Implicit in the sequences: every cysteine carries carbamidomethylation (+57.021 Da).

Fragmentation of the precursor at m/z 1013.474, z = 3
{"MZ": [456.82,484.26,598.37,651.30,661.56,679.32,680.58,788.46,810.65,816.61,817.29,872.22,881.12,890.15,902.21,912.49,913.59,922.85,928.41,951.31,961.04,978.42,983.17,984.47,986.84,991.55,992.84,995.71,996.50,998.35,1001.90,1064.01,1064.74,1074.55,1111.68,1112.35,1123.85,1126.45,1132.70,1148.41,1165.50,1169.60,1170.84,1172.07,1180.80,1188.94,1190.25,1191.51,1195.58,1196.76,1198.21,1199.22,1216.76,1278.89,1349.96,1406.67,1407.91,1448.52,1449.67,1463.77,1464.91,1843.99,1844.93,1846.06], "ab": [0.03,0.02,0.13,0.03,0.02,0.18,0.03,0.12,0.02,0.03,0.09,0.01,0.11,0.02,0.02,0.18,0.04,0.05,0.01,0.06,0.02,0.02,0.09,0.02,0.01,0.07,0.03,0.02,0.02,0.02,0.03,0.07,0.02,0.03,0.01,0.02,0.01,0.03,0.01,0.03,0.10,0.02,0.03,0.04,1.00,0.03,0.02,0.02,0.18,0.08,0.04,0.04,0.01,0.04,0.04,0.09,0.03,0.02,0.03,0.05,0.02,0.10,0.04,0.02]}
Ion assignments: no assignments
Possible peptides: not identified

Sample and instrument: This sample is of Mus musculus origin. The sample: strain: C57BL/6J; material: soleus muscle; treatment: hindlimb unloading. Cleavage enzyme: trypsin. MS instrument: LTQ Orbitrap Elite. The fragment scans are low resolution (about ±0.5 m/z).